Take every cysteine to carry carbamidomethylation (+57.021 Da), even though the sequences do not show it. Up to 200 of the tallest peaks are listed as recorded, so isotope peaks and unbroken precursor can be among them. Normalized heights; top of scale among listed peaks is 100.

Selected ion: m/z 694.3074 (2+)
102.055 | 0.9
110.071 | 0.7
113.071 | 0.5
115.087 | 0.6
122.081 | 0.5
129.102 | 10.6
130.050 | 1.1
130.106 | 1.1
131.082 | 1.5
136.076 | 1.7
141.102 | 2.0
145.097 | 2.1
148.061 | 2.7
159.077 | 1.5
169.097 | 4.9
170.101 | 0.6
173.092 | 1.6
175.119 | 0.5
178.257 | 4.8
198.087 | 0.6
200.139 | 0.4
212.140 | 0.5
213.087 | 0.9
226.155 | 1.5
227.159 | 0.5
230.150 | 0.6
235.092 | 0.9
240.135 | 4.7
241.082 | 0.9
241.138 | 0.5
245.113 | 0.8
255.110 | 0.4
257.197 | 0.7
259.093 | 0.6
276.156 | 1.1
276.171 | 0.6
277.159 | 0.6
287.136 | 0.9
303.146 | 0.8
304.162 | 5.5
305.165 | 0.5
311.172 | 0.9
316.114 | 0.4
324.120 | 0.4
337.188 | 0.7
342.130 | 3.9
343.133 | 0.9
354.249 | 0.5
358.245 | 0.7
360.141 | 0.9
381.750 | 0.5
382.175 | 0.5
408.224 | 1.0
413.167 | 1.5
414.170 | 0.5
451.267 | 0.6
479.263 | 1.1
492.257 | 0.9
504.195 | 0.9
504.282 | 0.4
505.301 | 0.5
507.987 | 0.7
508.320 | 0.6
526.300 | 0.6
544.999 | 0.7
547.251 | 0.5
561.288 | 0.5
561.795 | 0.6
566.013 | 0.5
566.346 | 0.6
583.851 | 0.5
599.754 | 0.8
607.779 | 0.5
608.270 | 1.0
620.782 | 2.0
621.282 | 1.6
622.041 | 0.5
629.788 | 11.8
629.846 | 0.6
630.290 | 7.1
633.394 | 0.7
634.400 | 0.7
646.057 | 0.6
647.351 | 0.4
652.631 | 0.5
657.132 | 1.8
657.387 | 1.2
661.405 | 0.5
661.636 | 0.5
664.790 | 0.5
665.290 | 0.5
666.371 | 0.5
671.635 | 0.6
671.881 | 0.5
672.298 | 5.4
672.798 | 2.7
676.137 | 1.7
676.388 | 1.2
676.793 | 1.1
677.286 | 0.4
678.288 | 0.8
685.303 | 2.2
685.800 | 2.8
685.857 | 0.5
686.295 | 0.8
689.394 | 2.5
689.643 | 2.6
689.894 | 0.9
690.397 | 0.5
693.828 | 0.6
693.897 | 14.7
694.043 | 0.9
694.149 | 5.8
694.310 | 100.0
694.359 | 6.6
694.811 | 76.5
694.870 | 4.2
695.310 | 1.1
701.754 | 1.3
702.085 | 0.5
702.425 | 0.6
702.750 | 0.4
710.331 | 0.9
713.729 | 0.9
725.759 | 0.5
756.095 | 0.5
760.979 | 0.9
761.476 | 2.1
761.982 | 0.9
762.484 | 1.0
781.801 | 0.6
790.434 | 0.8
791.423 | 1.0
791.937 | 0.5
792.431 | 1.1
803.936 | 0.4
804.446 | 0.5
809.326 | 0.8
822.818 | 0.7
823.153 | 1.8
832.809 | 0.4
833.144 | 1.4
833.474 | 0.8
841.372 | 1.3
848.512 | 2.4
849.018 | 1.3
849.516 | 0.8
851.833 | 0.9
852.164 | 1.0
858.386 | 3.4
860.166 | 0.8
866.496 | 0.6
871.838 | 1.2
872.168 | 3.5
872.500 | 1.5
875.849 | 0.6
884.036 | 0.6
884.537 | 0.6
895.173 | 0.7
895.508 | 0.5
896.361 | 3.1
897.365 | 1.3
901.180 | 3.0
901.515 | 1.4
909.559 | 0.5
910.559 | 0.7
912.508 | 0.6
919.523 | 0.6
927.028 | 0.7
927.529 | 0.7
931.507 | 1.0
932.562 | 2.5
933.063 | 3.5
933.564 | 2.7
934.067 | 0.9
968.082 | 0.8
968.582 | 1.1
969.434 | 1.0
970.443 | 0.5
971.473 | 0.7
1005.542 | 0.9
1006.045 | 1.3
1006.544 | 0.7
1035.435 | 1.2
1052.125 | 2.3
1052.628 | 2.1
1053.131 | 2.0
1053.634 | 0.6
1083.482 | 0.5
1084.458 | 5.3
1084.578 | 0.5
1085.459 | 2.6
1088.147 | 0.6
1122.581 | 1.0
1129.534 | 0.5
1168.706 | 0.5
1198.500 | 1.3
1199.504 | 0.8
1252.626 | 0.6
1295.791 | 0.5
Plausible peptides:
- TAYRSMMQDRE: confident
PTMs: none
Theoretical neutral mass: 1386.6020 Da
Precursor mass error: -1.3 ppm
Bond coverage: 8 of 10
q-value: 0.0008
Taxon: Homo sapiens
Observed mass: 1386.600 Da
Order taken from the database: T1-A2, Y3-R4
Peak identities:
148.061 → y1+
304.162 → y2+
547.251 → y4+
678.288 → y5+
809.326 → y6+
896.361 → y7+
608.270 → y9++
173.092 → b2+
492.257 → b4+
710.331 → b6+
841.372 → b7+
969.434 → b8+
1084.458 → b9+
620.782 → b10++
130.050 → y1-H2O+
287.136 → y2-NH3+
1035.435 → y8-NH3+
1198.500 → y9-NH3+
599.754 → y9-NH3++
145.097 → a2+
685.303 → prec-H2O++
685.800 → prec-NH3++
694.310 → prec++
102.055 → imm(E)
136.076 → imm(Y)
305.165 → y2+ 13C
621.282 → b10++ 13C
694.811 → prec++ 13C
695.310 → prec++ 13C2
897.365 → y7+ 13C
970.443 → b8+ 13C
1085.459 → b9+ 13C
1199.504 → y9-NH3+ 13C

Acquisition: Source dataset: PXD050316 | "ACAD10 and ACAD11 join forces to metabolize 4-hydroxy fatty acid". The analysed material came from Homo sapiens. Sample conditions: material: cell lysate affinity pull-down; extract: anti-HA pull-down. Proteolysis was carried out with Glu-C. Peptides were fragmented with HCD and the spectra were recorded on Orbitrap Fusion Lumos.